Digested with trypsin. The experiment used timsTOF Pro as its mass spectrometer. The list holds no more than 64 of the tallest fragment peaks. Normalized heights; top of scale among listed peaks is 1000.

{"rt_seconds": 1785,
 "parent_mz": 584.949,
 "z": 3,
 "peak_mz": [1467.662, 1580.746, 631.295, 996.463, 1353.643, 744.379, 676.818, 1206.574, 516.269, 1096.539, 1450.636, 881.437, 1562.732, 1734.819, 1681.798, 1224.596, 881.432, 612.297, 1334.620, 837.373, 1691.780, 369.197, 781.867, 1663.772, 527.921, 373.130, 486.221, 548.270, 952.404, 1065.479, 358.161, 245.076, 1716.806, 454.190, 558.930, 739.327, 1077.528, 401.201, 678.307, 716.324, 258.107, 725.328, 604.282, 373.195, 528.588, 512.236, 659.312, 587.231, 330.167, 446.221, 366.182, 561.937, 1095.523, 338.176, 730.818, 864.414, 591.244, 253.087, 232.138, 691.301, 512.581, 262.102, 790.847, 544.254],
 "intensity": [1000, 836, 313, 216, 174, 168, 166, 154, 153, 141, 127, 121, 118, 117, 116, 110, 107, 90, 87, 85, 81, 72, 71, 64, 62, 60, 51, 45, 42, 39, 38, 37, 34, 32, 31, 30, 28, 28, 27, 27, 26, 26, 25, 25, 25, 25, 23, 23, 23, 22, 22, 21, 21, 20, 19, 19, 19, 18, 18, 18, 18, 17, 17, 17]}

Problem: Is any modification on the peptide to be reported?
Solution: Negative.

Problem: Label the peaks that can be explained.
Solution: {"y2 +GR": 232.14, "y3 +H": 369.20, "y4 +F": 516.27, "y5 +D": 631.30, "y6 +I": 744.38, "y7 +H": 881.44, "y8 +D": 996.46, "y9 +V": 1095.52, "y9(2+)": 548.27, "y10(2+) +Q": 612.30, "y11(2+) +E": 676.82, "y12 +D": 1467.66, "y13 +L": 1580.75, "y14 +T": 1681.80, "b4": 401.20, "y7-NH3": 864.41, "y9-H2O": 1077.53, "y10-NH3": 1206.57, "y11-H2O": 1334.62, "y12-NH3": 1450.64, "y12-H2O(2+)": 725.33, "y13-H2O": 1562.73, "y13-H2O(2+)": 781.87, "y14-H2O": 1663.77, "b5-H2O": 512.24, "DE internal": 245.08, "EQ internal": 258.11, "TLD internal": 330.17, "LDE internal": 358.16, "LDEQ internal": 486.22}

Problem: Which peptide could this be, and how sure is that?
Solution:
- ATLDEQVDHIDFHGR (firm)

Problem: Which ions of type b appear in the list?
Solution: b4.